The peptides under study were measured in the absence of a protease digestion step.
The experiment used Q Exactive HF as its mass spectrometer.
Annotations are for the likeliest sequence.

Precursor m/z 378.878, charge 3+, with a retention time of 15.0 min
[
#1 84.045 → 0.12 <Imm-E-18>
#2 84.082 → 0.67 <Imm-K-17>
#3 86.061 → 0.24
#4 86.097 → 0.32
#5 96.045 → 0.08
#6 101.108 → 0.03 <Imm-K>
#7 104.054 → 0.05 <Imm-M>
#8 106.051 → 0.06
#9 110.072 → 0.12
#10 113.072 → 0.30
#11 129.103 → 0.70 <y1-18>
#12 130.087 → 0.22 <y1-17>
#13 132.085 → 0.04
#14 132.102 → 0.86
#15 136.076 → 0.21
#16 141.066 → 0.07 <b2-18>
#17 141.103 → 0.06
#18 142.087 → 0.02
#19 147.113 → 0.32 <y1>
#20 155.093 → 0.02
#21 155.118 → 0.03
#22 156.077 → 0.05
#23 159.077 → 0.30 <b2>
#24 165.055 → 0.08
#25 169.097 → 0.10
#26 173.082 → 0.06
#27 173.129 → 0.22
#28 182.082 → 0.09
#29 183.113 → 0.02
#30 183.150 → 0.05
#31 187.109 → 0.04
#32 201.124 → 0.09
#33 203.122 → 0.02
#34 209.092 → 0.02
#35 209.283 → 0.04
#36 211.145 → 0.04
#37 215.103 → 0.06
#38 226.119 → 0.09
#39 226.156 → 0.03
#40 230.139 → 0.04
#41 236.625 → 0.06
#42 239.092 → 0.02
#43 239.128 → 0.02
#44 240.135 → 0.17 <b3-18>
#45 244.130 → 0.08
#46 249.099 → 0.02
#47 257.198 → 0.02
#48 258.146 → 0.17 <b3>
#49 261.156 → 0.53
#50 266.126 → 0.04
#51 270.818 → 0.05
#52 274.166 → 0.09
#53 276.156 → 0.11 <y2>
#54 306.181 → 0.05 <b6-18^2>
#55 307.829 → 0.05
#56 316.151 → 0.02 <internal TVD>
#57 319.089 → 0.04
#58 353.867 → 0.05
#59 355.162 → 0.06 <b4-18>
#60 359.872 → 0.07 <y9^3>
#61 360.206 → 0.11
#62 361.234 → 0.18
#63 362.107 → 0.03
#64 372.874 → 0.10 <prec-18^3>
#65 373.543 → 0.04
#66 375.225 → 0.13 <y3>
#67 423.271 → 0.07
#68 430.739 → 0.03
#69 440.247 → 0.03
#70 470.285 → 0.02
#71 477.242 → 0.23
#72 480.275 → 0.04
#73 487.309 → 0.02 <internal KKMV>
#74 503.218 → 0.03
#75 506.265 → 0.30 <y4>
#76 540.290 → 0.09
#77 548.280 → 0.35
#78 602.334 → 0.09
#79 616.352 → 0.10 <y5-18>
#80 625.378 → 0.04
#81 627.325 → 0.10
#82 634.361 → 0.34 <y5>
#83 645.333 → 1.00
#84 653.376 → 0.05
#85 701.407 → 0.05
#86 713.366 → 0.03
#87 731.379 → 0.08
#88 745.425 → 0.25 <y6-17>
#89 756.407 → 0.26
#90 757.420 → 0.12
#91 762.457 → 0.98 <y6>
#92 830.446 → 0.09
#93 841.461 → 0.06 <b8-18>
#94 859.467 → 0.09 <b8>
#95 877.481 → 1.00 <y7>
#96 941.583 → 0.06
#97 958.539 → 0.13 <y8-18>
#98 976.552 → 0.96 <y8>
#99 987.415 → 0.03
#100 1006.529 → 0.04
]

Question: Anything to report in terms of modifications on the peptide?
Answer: No modification to report.

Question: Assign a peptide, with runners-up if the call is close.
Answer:
* GTVDKKMVEK (firm, 99%)